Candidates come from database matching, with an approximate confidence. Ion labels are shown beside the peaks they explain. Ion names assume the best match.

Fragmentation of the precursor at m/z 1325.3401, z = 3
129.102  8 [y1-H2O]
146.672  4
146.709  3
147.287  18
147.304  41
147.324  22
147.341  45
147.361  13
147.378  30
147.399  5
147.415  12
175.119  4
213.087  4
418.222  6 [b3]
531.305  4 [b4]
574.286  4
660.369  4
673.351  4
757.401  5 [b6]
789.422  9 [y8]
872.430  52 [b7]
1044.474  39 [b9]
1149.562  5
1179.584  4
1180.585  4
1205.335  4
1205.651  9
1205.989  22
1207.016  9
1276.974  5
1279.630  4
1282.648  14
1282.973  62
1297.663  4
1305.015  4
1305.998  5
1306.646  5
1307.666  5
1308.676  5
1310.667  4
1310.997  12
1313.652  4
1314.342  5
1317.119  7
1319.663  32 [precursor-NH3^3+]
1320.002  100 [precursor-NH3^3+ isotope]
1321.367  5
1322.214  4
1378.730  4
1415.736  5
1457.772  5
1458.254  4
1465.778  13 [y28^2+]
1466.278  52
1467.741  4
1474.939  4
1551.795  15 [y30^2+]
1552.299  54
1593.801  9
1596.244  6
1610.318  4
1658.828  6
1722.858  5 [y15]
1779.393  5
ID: NFRLPEDGDTPIIMVGPGTGIAPFRAFWEERAASGAK (weak)
Observed mass: 3972.998 Da

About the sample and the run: The analysed material came from Akkermansia muciniphila ATCC BAA-835. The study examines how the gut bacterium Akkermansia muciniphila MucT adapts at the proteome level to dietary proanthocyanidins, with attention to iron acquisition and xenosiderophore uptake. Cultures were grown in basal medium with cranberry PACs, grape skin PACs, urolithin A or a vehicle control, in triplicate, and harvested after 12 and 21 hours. Conditions of this sample: strain: MucT (ATCC BAA-835); material: cells; medium: basal medium; treatment: vehicle control; time: 21 h. Digestion protease: trypsin. The fragmentation method was HCD, and the measurements were made on Orbitrap Exploris 480.